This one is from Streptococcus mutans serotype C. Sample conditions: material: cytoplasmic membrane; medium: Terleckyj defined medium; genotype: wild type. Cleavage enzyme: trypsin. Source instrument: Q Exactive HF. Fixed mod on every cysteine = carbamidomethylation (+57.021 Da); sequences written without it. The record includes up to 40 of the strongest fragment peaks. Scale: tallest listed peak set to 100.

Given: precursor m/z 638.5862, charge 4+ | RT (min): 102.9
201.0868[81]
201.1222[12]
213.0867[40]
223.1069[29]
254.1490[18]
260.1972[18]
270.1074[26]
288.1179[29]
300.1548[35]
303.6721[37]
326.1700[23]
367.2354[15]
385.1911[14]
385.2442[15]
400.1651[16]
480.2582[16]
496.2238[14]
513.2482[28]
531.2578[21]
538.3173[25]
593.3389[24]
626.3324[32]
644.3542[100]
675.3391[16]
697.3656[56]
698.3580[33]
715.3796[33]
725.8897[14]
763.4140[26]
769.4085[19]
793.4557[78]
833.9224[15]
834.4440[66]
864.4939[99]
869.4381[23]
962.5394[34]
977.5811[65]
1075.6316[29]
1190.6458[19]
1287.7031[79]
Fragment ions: internal-AE (201.09) | internal-SI (201.12) | internal-PD (213.09) | y2 (260.20) | internal-AES-H2O (270.11) | internal-AES (288.12) | internal-VAE (300.15) | internal-PDL (326.17) | internal-ASIL (385.24) | b4-H2O (400.17) | b5-H2O (513.25) | b5 (531.26) | y9^2 (538.32) | b6-H2O (626.33) | b6 (644.35) | b7-H2O (697.37) | b7-NH3 (698.36) | b7 (715.38) | y12^2 (725.89) | y6 (763.41) | y13^2 (769.41) | y14^2 (833.92) | y7 (834.44) | y15^2 (869.44) | y8 (962.54) | y9 (1075.63) | y10 (1190.65) | y11 (1287.70)
Candidate: QMASILAVAESYPDLKANQNFLK
Estimated confidence: 0.99
Also possible: none in contention
Modified residues: none
Calculated mass: 2550.3152 Da
Precursor error: +0.2 ppm
Cleavages seen: 14 of 22
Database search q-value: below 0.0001
Protein match: LemA family protein (lemA, Q93D94)
Residues: 96-118
Stretches of unproven order: Q1-I5, N18-F21, L22-K23